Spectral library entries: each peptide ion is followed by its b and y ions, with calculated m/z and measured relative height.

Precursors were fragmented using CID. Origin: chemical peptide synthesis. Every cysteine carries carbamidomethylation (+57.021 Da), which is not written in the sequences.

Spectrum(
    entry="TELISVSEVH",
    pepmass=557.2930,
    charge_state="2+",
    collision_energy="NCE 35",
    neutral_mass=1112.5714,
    mz_values=[231.098, 255.145, 344.182, 384.188, 385.706, 442.248, 457.266, 471.220, 506.769, 544.298, 570.288, 643.366, 657.320, 730.398, 770.404, 883.488, 958.509],
    intensity_values=[27, 2, 41, 7, 2, 7, 32, 29, 1, 4, 16, 9, 100, 3, 44, 60, 1],
    assignment=["b2", "y2", "b3", "y3", "y7 2+", "y8 2+", "b4", "y4", "y9 2+", "b5", "y5", "b6", "y6", "b7", "y7", "y8", "b9"]
)

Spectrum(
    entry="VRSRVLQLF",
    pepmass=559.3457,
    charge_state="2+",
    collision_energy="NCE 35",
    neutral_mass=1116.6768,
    mz_values=[166.086, 250.159, 256.177, 279.170, 299.693, 343.209, 356.235, 388.245, 407.229, 420.264, 431.761, 476.806, 499.310, 509.811, 520.313, 598.378, 711.462, 775.482, 839.521, 862.515, 952.605],
    intensity_values=[20, 6, 11, 22, 76, 29, 16, 2, 4, 83, 2, 100, 10, 12, 4, 2, 6, 10, 8, 49, 35],
    assignment=["y1", "b4 2+", "b2", "y2", "b5 2+", "b3", "b6 2+", "y6 2+", "y3", "b7 2+", "y7 2+", "b8 2+", "b4", "y8 2+", "y4", "b5", "b6", "y6", "b7", "y7", "b8"]
)

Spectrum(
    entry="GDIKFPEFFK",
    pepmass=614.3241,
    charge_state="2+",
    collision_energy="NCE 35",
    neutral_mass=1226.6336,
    mz_values=[294.181, 414.235, 441.250, 471.758, 528.300, 561.303, 570.292, 585.813, 667.345, 787.398, 814.413, 934.467, 942.508, 1081.535],
    intensity_values=[2, 3, 6, 13, 100, 9, 1, 1, 27, 4, 59, 3, 8, 4],
    assignment=["y2", "b4", "y3", "y7 2+", "y8 2+", "b5", "y4", "y9 2+", "y5", "b7", "y6", "b8", "y7", "b9"]
)

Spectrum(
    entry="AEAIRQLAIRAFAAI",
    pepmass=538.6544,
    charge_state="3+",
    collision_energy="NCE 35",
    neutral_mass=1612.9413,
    mz_values=[203.139, 274.176, 427.248, 473.298, 492.282, 561.841, 597.359, 670.893, 671.919, 706.412, 707.438, 741.931, 761.467],
    intensity_values=[2, 1, 2, 2, 1, 2, 1, 10, 9, 23, 8, 100, 2],
    assignment=["y2", "y3", "b8 2+", "y9 2+", "y5", "b10 2+", "b11 2+", "b12 2+", "y12 2+", "b13 2+", "y13 2+", "b14 2+", "y7"]
)

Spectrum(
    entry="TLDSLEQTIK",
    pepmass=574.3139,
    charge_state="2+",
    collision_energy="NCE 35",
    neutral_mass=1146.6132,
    mz_values=[215.139, 260.197, 330.166, 361.245, 417.198, 467.248, 489.303, 523.790, 530.282, 618.346, 659.325, 731.430, 787.383, 818.462, 888.431, 933.489, 1001.515],
    intensity_values=[19, 3, 10, 7, 4, 3, 7, 2, 9, 23, 4, 10, 4, 18, 3, 100, 7],
    assignment=["b2", "y2", "b3", "y3", "b4", "y8 2+", "y4", "y9 2+", "b5", "y5", "b6", "y6", "b7", "y7", "b8", "y8", "b9"]
)

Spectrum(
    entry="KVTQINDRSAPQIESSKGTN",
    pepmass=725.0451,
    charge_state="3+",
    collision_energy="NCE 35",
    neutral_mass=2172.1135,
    mz_values=[228.171, 291.130, 329.218, 418.211, 419.225, 457.277, 478.270, 506.257, 521.786, 530.767, 557.304, 566.286, 570.361, 593.289, 605.831, 609.802, 669.860, 684.404, 687.852, 745.366, 790.923, 799.431, 802.387, 834.439, 835.416, 858.929, 877.955, 922.958, 942.003, 955.532, 963.474, 970.513, 973.482, 1021.037, 1023.017, 1042.564, 1060.527, 1113.601, 1131.564, 1218.596],
    intensity_values=[2, 2, 2, 1, 3, 2, 2, 6, 8, 11, 20, 1, 4, 14, 5, 2, 31, 2, 28, 5, 32, 11, 24, 14, 14, 24, 22, 12, 25, 6, 1, 6, 100, 7, 51, 2, 14, 16, 1, 1],
    assignment=["b2", "y3", "b3", "y8 2+", "y4", "b4", "b8 2+", "y5", "b9 2+", "y10 2+", "b10 2+", "y11 2+", "b5", "y6", "b11 2+", "y12 2+", "b12 2+", "b6", "y13 2+", "y14 2+", "b14 2+", "b7", "y15 2+", "b15 2+", "y8", "y16 2+", "b16 2+", "y17 2+", "b17 2+", "b8", "y9", "b18 2+", "y18 2+", "b19 2+", "y19 2+", "b9", "y10", "b10", "y11", "y12"]
)

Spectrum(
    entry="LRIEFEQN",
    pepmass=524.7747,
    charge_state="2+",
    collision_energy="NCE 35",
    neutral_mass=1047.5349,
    mz_values=[261.119, 270.192, 383.277, 390.162, 394.719, 458.748, 468.233, 512.319, 537.230, 659.388, 666.273, 779.357, 788.430, 916.489],
    intensity_values=[22, 20, 8, 15, 11, 40, 15, 56, 20, 53, 5, 22, 69, 100],
    assignment=["y2", "b2", "b3", "y3", "b6 2+", "b7 2+", "y7 2+", "b4", "y4", "b5", "y5", "y6", "b6", "b7"]
)

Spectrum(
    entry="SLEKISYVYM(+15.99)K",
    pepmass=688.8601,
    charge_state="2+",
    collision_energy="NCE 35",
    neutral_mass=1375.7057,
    mz_values=[201.123, 294.148, 330.166, 457.212, 458.261, 524.281, 556.280, 571.345, 588.802, 645.344, 658.377, 719.343, 806.375, 821.440, 919.459, 920.509, 1047.554, 1083.572, 1176.597, 1230.608],
    intensity_values=[3, 7, 10, 28, 21, 14, 21, 55, 31, 10, 24, 24, 100, 7, 69, 55, 17, 14, 10, 10],
    assignment=["b2", "y2", "b3", "y3", "b4", "y8 2+", "y4", "b5", "y9 2+", "y10 2+", "b6", "y5", "y6", "b7", "y7", "b8", "y8", "b9", "y9", "b10"]
)